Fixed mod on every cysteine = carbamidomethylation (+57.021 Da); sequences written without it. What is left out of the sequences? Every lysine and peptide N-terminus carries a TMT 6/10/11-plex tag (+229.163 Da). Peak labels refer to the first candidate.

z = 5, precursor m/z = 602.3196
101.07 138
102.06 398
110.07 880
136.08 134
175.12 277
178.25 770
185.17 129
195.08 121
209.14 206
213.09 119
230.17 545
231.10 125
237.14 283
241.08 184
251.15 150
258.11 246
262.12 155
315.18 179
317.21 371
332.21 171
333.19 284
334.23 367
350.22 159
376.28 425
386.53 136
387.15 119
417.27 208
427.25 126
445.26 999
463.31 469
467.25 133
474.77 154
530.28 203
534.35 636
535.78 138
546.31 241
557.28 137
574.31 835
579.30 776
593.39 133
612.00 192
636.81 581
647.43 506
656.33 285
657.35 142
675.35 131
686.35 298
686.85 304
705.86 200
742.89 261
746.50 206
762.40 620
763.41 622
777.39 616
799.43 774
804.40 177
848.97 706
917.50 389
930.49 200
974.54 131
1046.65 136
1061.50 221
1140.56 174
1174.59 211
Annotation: 101.07 [immonium Q], 102.06 [immonium E], 110.07 [immonium H], 175.12 [y1], 209.14 [internal HV-CO], 213.09 [internal ET-H2O], 230.17 [cleaved tag], 231.10 [internal ET], 237.14 [internal HV], 251.15 [internal IH], 258.11 [internal QE], 315.18 [y3-H2O], 317.21 [b1], 333.19 [y3], 350.22 [internal IHV], 386.53 [y10+++], 387.15 [internal EEQ], 417.27 [a2], 427.25 [b2-H2O], 445.26 [b2], 467.25 [y8++], 535.78 [y9++], 546.31 [a3], 557.28 [b3-NH3], 574.31 [b3], 579.30 [y10++], 612.00 [y16+++], 636.81 [y11++], 656.33 [b9++], 657.35 [b4-H2O], 675.35 [b4], 686.35 [y12++], 686.85 [y12++ isotope], 705.86 [b10++], 742.89 [y13++], 762.40 [b11++], 777.39 [y7], 799.43 [y14++], 804.40 [b5], 848.97 [y15++], 917.50 [y16++], 1061.50 [b7], 1140.56 [y10-NH3], 1174.59 [b8]
Sequence: SQETEEQIHVLIVDSHRPFAEGTR
ID confidence: high
Competing matches: none in contention
Modifications: only the fixed ones | Molecular formula: C127[13C]4H208N37[15N]O43 | Error: +8.4 ppm | Protein: Stage 0 sporulation protein A homolog (Dhaf_0100, B8FY64) | Order not shown by the fragments: E6-Q7, P18-E21, G22-T23

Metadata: Sample: Desulfitobacterium hafniense DCB-2. Conditions of this sample: strain: DCB-2; material: cells; extract: OFF-Gel peptide fraction; fraction: 03. Enzymatic digestion was performed using trypsin. Setup: Orbitrap Fusion Lumos, HCD.